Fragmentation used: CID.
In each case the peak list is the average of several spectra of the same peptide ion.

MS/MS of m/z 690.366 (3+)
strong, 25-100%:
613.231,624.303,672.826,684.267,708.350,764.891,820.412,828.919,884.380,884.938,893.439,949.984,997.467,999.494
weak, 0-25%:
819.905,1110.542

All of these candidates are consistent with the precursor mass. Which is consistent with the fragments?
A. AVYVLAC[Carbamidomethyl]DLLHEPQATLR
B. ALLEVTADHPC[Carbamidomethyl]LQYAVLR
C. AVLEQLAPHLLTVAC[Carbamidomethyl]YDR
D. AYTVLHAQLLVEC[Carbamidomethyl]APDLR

Best fit: C
Matches (b and y ions) = 2 for A, 1 for B, 12 for C and 1 for D.

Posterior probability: 0.99
Annotated peaks:
- 613.231: y4
- 624.303: y10^2+
- 672.826: y11^2+
- 684.267: y5
- 708.350: y12^2+
- 764.891: y13^2+
- 820.412: y14-NH3^2+
- 828.919: y14^2+
- 884.380: y7
- 893.439: y15^2+
- 949.984: y16^2+
- 997.467: y8
- 1110.542: y9